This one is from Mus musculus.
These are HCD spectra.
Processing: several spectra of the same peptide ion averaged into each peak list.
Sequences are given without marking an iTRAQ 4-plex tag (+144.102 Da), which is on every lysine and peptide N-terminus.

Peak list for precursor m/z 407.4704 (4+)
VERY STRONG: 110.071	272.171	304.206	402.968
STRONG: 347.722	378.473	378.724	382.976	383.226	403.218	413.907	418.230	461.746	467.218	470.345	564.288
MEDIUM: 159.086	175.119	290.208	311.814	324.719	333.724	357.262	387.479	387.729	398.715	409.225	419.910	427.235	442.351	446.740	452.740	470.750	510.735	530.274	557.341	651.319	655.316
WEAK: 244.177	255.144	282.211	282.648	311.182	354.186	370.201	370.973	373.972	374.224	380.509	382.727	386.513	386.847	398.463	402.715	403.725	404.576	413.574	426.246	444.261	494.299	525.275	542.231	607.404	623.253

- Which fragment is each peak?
  175.119  y1
272.171  y2
623.253  y5
467.218  y8(2+)
311.814  y8(3+)
510.735  y9(2+)
386.513  y10(3+)
244.177  b1
357.262  b2
470.345  b3
607.404  b4
304.206  b4(2+)
347.722  b5(2+)
255.144  y2-NH3
525.275  y5-H3PO4
418.230  y8-H3PO4(2+)
461.746  y9-H3PO4(2+)
530.274  y10-H3PO4(2+)
494.299  b8-NH3(2+)
442.351  a3
382.976  precursor-H3PO4(4+)
402.968  precursor-H2O(4+)
311.182  int(PGR)
110.071  imm H
383.226  precursor-H3PO4(4+) 13C
386.847  y10(3+) 13C
403.218  precursor-H2O(4+) 13C

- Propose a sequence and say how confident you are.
  VLLHSPGRPSS[+79.9663]PR
Assignment confidence: fairly high, 90%
Alternative assignments: VLLHSPGRPS[+79.9663]SPR - very low, 5%
The fragments leave the site open.